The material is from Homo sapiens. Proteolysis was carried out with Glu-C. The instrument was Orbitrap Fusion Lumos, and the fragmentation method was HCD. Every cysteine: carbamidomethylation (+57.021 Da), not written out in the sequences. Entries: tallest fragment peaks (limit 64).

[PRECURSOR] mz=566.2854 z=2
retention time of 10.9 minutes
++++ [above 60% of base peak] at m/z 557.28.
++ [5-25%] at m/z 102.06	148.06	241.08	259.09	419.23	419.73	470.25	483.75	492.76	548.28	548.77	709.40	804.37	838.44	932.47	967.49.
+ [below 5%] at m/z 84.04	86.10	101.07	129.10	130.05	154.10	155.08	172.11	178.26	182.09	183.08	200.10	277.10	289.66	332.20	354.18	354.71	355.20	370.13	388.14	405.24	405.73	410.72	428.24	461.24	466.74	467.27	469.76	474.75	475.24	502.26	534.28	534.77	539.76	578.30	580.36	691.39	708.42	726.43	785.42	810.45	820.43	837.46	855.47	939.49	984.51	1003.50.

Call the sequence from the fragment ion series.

The precursor at m/z 566.2854 with charge 2+ has a neutral mass of 1130.556 Da.

Stepping through the y ions from the C-terminus, beginning from water plus a proton (19.018):
y1 148.06: +129.04 = E
y2 277.10: +129.04 = E
y? 804.37: +527.27 = a stretch of undetermined residues
y? 932.47: +128.10 = K
y? 1003.50: +71.03 = A
Taking the last y ion from MH+ leaves 128.06 = Q

b ladder, read from the N-terminal end, beginning with a proton (1.007):
b2 200.10: +199.09 = a gap that fits A + Q (order open)
b? 726.43: +526.33 = a stretch of undetermined residues
b? 855.47: +129.04 = E
b? 984.51: +129.04 = E
Spacing between the final b ion and MH+ minus water: 129.04 = E

Given the precursor mass, the b ion at 726.43 and the y ion at 804.37 break bonds that are 398.23 apart: a stretch of undetermined residues

Putting the steps together: QAK[398.23 Da]EEE. This is not a full sequence.

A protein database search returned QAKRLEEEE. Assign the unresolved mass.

- RLE: calculated 398.228, observed 398.23
Peptide mass: 1130.557 Da (calculated).

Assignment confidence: very high, 99%
Peak annotations:
m/z 84.04: Imm-E-H2O
m/z 86.10: Imm-L/I
m/z 101.07: a1
m/z 102.06: Imm-E
m/z 130.05: y1-H2O
m/z 148.06: y1
m/z 172.11: a2
m/z 182.09: b2-H2O
m/z 183.08: b2-NH3
m/z 200.10: b2
m/z 259.09: y2-H2O
m/z 277.10: y2
m/z 354.71: b6-H2O 2+
m/z 355.20: b6-NH3 2+
m/z 388.14: y3-H2O
m/z 419.23: b7-H2O 2+
m/z 419.73: b7-NH3 2+
m/z 428.24: b7 2+
m/z 466.74: y7 2+
m/z 467.27: b4-NH3
m/z 483.75: b8-H2O 2+
m/z 492.76: b8 2+
m/z 502.26: y8 2+
m/z 557.28: precursor-H2O 2+
m/z 580.36: b5-NH3
m/z 708.42: b6-H2O
m/z 709.40: b6-NH3
m/z 726.43: b6
m/z 804.37: y6
m/z 837.46: b7-H2O
m/z 838.44: b7-NH3
m/z 855.47: b7
m/z 932.47: y7
m/z 967.49: b8-NH3
m/z 984.51: b8
m/z 1003.50: y8